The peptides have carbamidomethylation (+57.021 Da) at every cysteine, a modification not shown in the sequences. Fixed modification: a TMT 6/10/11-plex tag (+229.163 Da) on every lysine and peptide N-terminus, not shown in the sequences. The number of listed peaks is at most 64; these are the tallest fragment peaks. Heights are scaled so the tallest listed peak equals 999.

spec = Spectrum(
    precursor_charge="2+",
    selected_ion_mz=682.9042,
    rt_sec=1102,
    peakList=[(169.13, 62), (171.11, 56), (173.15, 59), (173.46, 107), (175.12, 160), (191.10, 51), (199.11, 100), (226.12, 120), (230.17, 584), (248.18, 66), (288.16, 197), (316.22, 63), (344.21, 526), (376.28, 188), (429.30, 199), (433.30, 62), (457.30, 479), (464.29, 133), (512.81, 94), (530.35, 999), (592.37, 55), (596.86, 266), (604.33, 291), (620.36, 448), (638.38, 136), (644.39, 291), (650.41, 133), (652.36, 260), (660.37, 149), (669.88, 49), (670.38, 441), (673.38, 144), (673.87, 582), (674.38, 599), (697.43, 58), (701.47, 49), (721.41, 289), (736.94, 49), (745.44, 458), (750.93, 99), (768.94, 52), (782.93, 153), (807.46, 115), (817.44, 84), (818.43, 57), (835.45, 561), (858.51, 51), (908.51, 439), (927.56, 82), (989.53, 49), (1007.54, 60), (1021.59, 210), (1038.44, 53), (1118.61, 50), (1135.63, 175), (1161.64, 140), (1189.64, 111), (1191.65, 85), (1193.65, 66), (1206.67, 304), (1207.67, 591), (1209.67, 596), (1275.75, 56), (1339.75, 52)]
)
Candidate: NLYTNPGK (0.90)
Mods: only the fixed ones; Monoisotopic mass: 1363.7865 Da; Error: +5.3 ppm; Explained intensity: 51%; Cleavages seen: 7 of 7; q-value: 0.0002; Protein: Cilia-and flagella-associated protein 96 (CFAP96, A7E2U8); Residues: 140-147; Species: Homo sapiens; Observed mass: 1363.794 Da
Peak assignments: 230.17 = whole tag, 316.22 = a1, 344.21 = b1, 376.28 = y1, 429.30 = a2, 433.30 = y2, 457.30 = b2, 530.35 = y3, 592.37 = a3, 620.36 = b3, 644.39 = y4, 674.38 = parent-NH3^2, 721.41 = b4, 745.44 = y5, 807.46 = a5, 817.44 = b5-H2O, 818.43 = b5-NH3, 835.45 = b5, 908.51 = y6, 989.53 = b7, 1021.59 = y7

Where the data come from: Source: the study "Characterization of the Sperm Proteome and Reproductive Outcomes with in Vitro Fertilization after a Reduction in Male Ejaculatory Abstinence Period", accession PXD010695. Sample species: Homo sapiens. Recorded for this sample: material: sperm from semen; clinical group: normal. Protease for the digest: trypsin. Instrument used: Orbitrap Fusion. Fragmentation used: HCD.